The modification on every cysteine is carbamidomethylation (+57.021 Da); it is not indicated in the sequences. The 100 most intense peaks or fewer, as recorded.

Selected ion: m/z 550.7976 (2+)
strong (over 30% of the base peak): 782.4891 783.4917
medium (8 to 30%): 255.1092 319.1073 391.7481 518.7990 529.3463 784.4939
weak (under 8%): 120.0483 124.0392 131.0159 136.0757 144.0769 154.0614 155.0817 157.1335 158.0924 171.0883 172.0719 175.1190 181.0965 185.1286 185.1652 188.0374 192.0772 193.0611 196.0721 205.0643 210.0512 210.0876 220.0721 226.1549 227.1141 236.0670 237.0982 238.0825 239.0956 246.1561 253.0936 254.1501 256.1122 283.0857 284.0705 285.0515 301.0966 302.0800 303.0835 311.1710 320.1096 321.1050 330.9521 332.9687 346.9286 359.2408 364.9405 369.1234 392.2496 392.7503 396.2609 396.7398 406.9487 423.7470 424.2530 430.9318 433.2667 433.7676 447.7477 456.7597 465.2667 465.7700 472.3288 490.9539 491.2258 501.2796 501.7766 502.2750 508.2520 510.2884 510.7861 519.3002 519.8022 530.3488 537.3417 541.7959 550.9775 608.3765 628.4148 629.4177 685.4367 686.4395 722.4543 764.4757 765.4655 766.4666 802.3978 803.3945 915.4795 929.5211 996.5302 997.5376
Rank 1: NGM(+15.99)PGVGLLAR - high, 99%
Mods: oxidation on M3
Calculated monoisotopic mass: 1099.5808 Da
Precursor error: -0.2 ppm
Explained intensity: 83%
From protein: Chromobox protein homolog 2 (CBX2, Q14781)
Residues: 363-373
Species: Homo sapiens
Precursor neutral mass: 1099.581 Da
Residues the ladder does not order: N1-G2
Ion assignments:
175.1190: y1
246.1561: y2
359.2408: y3
472.3288: y4
529.3463: y5
628.4148: y6
685.4367: y7
782.4891: y8
391.7481: y8^2
929.5211: y9
465.2667: y9^2
172.0719: b2
319.1073: b3
158.0924: y1-NH3
765.4655: y8-NH3
433.2667: y9-CH4SO^2
154.0614: b2-H2O
255.1092: b3-CH4SO
301.0966: b3-H2O
302.0800: b3-NH3
508.2520: b6-CH4SO
144.0769: a2
518.7990: prec-CH4SO^2
541.7959: prec-H2O^2
155.0817: internal PG
157.1335: internal LA-CO
185.1286: internal LA
205.0643: internal GM(+15.99)
254.1501: internal PGV
311.1710: internal PGVG
424.2530: internal PGVGL
537.3417: internal PGVGLL
256.1122: b3-CH4SO iso1
303.0835: b3-NH3 iso1
320.1096: b3 iso1
392.2496: y8^2 iso1
392.7503: y8^2 iso2
433.7676: y9-CH4SO^2 iso1
465.7700: y9^2 iso1
519.3002: prec-CH4SO^2 iso1
519.8022: prec-CH4SO^2 iso2
530.3488: y5 iso1
629.4177: y6 iso1
686.4395: y7 iso1
766.4666: y8-NH3 iso1
783.4917: y8 iso1
784.4939: y8 iso2

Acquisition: Species sampled: Homo sapiens. Cleavage enzyme: trypsin. The peptide ions were fragmented by HCD.